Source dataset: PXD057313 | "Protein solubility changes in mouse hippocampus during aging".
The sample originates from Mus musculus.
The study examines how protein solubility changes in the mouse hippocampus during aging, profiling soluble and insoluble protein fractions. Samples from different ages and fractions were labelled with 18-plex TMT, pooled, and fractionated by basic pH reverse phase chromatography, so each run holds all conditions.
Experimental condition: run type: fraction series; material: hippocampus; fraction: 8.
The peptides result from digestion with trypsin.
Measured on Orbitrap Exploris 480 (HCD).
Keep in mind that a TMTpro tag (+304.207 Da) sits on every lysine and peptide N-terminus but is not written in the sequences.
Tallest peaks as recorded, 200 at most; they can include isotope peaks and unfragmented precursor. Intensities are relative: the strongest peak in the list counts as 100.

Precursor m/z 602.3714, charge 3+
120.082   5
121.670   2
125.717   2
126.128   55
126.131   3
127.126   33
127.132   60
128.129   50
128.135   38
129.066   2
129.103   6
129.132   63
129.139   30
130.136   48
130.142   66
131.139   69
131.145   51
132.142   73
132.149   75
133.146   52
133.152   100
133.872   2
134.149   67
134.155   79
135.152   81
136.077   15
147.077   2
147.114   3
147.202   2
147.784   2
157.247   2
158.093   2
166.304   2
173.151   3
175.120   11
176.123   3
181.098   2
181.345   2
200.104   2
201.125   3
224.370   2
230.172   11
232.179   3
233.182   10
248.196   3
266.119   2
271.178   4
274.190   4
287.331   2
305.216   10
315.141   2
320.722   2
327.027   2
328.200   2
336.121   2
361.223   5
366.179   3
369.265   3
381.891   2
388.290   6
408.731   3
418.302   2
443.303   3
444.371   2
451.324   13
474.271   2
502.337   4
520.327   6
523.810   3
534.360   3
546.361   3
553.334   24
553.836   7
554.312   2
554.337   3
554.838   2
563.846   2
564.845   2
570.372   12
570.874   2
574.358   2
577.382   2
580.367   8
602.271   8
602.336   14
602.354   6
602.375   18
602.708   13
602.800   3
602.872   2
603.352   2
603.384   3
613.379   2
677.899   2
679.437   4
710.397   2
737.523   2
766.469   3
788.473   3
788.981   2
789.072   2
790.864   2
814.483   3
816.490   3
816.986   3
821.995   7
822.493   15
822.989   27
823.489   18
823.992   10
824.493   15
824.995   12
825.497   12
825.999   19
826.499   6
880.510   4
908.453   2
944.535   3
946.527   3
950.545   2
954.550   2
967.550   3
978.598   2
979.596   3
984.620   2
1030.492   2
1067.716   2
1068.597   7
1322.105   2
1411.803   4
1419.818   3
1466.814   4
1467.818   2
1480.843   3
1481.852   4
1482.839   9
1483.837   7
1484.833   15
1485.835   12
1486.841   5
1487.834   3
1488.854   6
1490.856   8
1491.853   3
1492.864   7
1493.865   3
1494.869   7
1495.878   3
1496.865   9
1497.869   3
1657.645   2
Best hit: KTSNSVEK
How sure: 90%
Molecular formula: C60[13C]21H140N14[15N]6O24
Calculated mass: 1804.0876 Da
Precursor mass error: +2.6 ppm
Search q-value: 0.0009
Protein: Brain enriched myelin associated protein 1 (Bcas1, F7BNZ5)
Identified fragments: 451.32 y1 | 580.37 y2 | 679.44 y3 | 766.47 y4 | 880.51 y5 | 967.55 y6 | 1068.60 y7 | 737.52 b1 | 369.27 b1^2 | 520.33 b4^2 | 563.85 b5^2 | 613.38 b6^2 | 677.90 b7^2 | 602.38 precursor^3 | 305.22 tag ion | 126.13 reporter | 126.13 reporter | 127.13 reporter | 127.13 reporter | 128.13 reporter | 128.14 reporter | 129.13 reporter | 129.14 reporter | 130.14 reporter | 130.14 reporter | 131.14 reporter | 131.15 reporter | 132.14 reporter | 132.15 reporter | 133.15 reporter | 133.15 reporter | 134.15 reporter | 134.16 reporter | 135.15 reporter | 602.71 precursor^3 iso1